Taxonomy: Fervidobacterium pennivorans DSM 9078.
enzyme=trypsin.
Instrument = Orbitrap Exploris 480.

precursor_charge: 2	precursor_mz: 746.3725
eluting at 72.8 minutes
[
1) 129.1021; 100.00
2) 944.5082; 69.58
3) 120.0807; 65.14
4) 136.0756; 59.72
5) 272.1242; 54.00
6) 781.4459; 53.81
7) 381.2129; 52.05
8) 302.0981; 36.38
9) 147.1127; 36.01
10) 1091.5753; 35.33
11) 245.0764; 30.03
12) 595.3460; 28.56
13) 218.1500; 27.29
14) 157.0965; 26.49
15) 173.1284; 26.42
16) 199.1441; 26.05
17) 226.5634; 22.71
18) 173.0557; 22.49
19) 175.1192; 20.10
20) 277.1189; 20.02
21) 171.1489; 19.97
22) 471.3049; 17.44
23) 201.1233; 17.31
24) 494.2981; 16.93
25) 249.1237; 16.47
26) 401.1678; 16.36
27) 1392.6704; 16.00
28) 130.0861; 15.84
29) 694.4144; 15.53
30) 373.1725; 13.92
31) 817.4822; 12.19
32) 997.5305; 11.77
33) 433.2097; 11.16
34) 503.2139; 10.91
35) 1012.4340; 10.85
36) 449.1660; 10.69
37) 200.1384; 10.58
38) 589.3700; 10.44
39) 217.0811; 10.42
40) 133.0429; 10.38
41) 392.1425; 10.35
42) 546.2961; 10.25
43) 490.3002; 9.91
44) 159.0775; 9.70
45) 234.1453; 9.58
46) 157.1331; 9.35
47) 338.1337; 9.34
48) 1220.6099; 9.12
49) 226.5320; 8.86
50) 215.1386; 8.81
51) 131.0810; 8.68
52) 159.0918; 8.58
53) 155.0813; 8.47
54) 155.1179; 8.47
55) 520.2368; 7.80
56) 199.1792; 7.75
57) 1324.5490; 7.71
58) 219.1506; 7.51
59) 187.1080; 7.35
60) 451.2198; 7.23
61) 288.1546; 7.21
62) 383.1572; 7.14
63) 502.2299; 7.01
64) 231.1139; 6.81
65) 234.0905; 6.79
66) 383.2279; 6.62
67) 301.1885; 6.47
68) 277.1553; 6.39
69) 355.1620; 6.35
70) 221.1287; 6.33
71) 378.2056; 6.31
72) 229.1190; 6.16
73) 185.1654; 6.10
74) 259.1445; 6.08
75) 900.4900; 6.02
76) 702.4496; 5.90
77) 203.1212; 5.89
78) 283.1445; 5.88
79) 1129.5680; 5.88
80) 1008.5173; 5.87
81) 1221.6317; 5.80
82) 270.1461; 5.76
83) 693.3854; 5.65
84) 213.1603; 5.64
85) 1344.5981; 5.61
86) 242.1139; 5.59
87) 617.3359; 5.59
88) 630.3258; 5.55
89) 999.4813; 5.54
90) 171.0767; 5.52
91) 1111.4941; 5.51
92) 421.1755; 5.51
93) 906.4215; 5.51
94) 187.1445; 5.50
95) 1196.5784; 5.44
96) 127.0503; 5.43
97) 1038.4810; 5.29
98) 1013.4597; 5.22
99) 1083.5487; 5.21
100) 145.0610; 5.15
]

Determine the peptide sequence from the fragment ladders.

The 2+ precursor ion, m/z 746.3725, has neutral mass 1490.730 Da.

Reading the y ions from the C-terminus, with water plus a proton (19.018) as the start:
y1 147.1127: +128.0949 = K
y2 218.1500: +71.0373 = A
y3 381.2129: +163.0629 = Y
y4 494.2981: +113.0852 = L/I
y5 595.3460: +101.0479 = T
y6 694.4144: +99.0684 = V
y7 781.4459: +87.0315 = S
y8 944.5082: +163.0623 = Y
y9 1091.5753: +147.0671 = F
y10 1220.6099: +129.0346 = E
y12 1392.6704: +172.0605 = a gap that could be D + G
Between the last y ion and the whole peptide (MH+): 99.07 = V

b ions in order from the N-terminus, measured from a proton (1.007):
b 157.0965: +156.0892 = a gap that could be R, or G + V
b 272.1242: +115.0277 = D
b 401.1678: +129.0436 = E

Across the two ladders, b 157.0965 to the complement of y 1392.6704: 57.02 = G

This spectrum was matched to VGDEFYSVTIYAK, which has a computed mass of 1490.729 Da. The ladders do not distinguish L from I.

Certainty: secure
Fragment annotation: 147.1127 y1, 218.1500 y2, 381.2129 y3, 494.2981 y4, 595.3460 y5, 694.4144 y6, 781.4459 y7, 944.5082 y8, 1091.5753 y9, 546.2961 y9++, 1220.6099 y10, 1392.6704 y12, 157.0965 b2, 272.1242 b3, 401.1678 b4, 130.0861 y1-NH3, 200.1384 y2-H2O, 201.1233 y2-NH3, 383.1572 b4-H2O, 129.1021 a2, 373.1725 a4, 145.0610 internal GD-CO, 173.0557 internal GD, 187.1080 internal SV, 187.1445 internal TI-CO, 215.1386 internal TI, 217.0811 internal DE-CO, 245.0764 internal DE, 249.1237 internal EF-CO, 270.1461 internal SVT-H2O, 277.1189 internal EF, 277.1553 internal IY, 288.1546 internal SVT, 302.0981 internal GDE, 378.2056 internal TIY, 392.1425 internal DEF, 449.1660 internal GDEF, 451.2198 internal YSVT, 120.0807 imm. F, 136.0756 imm. Y, 219.1506 y2 M+1